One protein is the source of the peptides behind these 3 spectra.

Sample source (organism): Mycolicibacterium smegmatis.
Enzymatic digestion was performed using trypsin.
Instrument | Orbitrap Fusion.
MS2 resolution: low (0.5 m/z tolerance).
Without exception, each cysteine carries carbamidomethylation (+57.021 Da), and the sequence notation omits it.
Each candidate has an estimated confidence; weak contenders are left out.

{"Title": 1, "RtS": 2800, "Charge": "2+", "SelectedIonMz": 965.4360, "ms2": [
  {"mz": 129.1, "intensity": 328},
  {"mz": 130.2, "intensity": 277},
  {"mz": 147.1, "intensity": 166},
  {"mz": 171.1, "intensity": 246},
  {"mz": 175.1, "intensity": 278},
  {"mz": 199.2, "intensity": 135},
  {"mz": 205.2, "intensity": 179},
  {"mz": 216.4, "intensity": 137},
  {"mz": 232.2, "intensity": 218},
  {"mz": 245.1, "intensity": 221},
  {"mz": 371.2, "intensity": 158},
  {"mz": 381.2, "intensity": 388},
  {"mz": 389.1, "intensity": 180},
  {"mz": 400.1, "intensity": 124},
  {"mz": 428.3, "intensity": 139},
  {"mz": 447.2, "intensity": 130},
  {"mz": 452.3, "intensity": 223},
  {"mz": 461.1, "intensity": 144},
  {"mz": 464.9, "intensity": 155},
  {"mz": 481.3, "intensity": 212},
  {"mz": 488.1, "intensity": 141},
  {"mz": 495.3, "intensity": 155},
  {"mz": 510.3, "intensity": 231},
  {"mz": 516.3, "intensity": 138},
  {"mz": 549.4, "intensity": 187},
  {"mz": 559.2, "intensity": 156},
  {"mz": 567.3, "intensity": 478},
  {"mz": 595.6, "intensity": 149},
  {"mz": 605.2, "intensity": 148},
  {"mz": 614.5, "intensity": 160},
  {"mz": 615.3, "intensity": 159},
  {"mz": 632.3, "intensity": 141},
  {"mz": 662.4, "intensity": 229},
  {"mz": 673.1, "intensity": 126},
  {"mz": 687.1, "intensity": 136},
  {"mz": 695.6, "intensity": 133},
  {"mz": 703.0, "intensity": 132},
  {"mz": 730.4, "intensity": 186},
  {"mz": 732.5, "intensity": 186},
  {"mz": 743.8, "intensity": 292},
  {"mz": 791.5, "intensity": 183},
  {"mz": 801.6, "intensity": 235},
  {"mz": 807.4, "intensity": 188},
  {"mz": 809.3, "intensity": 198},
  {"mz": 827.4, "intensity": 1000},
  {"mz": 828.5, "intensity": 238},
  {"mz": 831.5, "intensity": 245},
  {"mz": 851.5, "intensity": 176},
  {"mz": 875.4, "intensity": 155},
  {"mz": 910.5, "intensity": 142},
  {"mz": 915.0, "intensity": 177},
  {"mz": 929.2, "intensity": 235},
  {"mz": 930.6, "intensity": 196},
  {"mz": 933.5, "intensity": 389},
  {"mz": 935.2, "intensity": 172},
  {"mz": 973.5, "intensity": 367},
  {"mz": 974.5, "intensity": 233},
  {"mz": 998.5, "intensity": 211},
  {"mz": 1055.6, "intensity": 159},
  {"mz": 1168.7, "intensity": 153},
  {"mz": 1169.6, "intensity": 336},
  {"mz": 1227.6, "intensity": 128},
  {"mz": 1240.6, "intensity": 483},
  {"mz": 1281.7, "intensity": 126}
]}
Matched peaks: 147.1: y1 +K, 381.2: y3 +SF, 510.3: y4 +E, 567.3: y5 +G, 730.4: y6 +Y, 827.4: y7 +P, 998.5: y9 +GN, 1055.6: y10 +G, 1169.6: y11 +N, 1240.6: y12 +A, 915.0: y18^2, 199.2: b2 +TP, 875.4: b9, 129.1: y1-H2O, 559.2: b6-H2O, 171.1: a2, 662.4: a7, 828.5: y7+i
Interpretation: TPM(ox)GSSLANGGNPYGESFK (99%)

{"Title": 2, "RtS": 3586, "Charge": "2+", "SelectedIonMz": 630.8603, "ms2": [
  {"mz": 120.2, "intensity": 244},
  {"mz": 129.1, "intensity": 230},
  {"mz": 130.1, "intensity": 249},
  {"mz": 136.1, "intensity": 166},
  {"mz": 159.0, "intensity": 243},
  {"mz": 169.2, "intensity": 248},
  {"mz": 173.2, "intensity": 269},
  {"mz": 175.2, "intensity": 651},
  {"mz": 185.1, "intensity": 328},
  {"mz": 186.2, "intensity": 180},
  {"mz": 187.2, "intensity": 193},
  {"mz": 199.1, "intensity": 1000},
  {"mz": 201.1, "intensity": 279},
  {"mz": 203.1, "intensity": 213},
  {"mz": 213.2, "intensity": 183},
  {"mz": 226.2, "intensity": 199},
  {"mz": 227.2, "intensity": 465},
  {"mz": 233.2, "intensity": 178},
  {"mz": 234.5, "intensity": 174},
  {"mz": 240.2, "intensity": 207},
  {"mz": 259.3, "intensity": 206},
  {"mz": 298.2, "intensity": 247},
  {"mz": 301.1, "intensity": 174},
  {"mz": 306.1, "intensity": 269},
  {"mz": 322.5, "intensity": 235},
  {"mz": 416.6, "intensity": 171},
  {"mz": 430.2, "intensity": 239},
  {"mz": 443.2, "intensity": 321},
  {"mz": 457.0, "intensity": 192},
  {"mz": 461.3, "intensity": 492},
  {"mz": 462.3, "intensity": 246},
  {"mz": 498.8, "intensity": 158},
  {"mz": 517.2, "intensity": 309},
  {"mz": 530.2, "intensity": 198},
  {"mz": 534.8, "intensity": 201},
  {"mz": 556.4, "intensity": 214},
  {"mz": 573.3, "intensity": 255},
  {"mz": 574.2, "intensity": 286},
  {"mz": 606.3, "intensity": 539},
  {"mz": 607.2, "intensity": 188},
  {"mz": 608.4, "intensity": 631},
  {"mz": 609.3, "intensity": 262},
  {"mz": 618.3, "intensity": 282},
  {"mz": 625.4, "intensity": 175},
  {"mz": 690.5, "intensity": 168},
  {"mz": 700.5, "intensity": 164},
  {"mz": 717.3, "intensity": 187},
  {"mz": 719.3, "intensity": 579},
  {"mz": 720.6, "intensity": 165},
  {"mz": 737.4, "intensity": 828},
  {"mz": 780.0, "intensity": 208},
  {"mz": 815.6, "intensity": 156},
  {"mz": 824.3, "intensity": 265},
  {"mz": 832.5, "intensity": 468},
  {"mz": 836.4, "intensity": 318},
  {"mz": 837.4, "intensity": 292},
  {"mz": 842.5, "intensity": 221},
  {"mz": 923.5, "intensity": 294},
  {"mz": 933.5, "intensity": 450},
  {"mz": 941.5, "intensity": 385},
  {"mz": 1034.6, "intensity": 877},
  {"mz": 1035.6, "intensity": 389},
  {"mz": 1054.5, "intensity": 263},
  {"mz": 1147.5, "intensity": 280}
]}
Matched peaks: 175.2: y1 +R, 306.1: y2 +M, 443.2: y3 +H, 606.3: y4 +Y, 719.3: y5 +L, 832.5: y6 +L, 933.5: y7 +T, 1034.6: y8 +T, 1147.5: y9 +L, 227.2: b2 +IL, 199.1: a2, 136.1: imm. Y, 607.2: y4+i, 1035.6: y8+i
Interpretation: ILTTLLYHMR (99%)

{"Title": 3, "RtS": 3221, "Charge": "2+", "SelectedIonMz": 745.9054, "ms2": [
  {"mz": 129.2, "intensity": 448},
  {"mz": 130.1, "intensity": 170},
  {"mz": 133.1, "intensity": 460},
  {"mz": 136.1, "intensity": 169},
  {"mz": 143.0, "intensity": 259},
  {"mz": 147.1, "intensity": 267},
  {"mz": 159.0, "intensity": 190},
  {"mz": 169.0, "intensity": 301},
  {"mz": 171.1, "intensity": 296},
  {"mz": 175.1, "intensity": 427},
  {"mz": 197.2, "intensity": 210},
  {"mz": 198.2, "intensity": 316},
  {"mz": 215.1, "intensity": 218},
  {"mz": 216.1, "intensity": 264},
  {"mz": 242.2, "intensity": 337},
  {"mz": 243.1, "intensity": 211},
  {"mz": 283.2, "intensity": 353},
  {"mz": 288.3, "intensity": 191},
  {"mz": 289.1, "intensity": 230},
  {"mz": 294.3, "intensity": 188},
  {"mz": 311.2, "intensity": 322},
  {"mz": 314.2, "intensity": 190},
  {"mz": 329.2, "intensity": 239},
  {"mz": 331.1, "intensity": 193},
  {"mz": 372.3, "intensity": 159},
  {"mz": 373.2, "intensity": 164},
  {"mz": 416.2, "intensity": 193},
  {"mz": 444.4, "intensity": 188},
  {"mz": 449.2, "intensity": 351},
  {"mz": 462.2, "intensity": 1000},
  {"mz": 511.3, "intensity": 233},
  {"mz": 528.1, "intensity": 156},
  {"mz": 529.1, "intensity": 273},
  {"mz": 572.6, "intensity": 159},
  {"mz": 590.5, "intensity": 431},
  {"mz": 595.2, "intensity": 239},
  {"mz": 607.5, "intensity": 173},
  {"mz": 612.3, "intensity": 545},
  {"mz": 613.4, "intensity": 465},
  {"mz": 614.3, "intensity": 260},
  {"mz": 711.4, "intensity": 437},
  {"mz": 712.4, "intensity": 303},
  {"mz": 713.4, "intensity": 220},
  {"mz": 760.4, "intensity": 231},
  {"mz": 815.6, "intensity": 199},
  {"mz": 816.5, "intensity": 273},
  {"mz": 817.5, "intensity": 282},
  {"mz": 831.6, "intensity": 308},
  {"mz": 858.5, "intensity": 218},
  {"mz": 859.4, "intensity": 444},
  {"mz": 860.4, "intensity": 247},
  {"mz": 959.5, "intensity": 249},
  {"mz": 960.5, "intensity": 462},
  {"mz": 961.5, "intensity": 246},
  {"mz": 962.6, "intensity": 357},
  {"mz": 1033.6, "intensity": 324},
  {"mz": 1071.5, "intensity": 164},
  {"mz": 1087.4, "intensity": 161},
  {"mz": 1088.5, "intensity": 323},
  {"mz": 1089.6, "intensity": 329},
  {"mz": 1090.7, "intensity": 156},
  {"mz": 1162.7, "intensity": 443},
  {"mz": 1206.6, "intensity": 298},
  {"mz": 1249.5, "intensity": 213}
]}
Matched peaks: 147.1: y1 +K, 294.3: y2 +F, 462.2: y4 +PA, 590.5: y5 +K, 831.6: y8 +AGI, 416.2: y8^2, 962.6: y9 +M, 1033.6: y10 +A, 1162.7: y11 +E, 216.1: b3 +GGT, 329.2: b4 +I, 129.2: y1-H2O, 444.4: y4-H2O, 198.2: b3-H2O, 311.2: b4-H2O, 511.3: b6-H2O, 760.4: y7 or a9
Interpretation: GGTIEAMAGIKPAFK (99%)

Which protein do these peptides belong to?
Acyl-CoA dehydrogenase (MSMEG_5199, A0R2Q7).

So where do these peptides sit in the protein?
TPMGSSLANGGNPYGESFK (122-140), GGTIEAMAGIKPAFK (215-229), ILTTLLYHMR (350-359).

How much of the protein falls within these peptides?
The protein has 385 residues and they cover 44 of them (11%).